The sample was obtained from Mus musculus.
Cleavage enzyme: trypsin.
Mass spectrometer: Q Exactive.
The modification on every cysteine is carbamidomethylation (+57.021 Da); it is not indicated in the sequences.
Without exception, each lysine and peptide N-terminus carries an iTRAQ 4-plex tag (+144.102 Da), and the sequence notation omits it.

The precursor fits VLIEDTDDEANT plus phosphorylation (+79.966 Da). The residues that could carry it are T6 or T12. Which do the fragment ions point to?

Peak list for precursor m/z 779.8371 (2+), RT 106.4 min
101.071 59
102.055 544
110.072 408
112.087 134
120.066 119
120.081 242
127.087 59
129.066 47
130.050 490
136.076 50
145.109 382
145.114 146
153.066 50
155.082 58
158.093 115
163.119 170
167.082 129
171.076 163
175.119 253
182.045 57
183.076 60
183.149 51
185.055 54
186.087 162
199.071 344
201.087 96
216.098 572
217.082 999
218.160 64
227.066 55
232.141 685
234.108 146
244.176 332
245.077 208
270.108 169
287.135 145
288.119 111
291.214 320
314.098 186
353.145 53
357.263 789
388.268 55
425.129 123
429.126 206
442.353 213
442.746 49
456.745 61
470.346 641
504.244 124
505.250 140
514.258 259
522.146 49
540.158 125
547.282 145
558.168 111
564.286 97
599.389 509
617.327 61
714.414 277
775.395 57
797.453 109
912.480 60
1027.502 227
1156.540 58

What is seen for y1 at 120.066 and y2 at 234.108 fits T6 and does not fit T12. The modification lies on T6, hence VLIEDT[Phospho]DDEANT.

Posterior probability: 0.99
Labelled peaks:
* 217.082 = y2-NH3
* 357.263 = b2
* 470.346 = b3
* 216.098 = y2-H2O
* 102.055 = y1-H2O
* 599.389 = b4
* 145.109 = cleaved tag
* 244.176 = b1
* 714.414 = b5
* 1027.502 = b8-H3PO4
* 442.353 = a3
* 245.077 = internal ED
* 186.087 = internal AN
* 234.108 = y2
* 287.135 = y3-H2O
* 120.066 = y1
* 158.093 = internal AN-CO
* 288.119 = y3-NH3
* 797.453 = b6-H3PO4
* 201.087 = internal EA
* 183.076 = internal EA-H2O
* 912.480 = b7-H3PO4
* 1156.540 = b9-H3PO4
* 227.066 = internal ED-H2O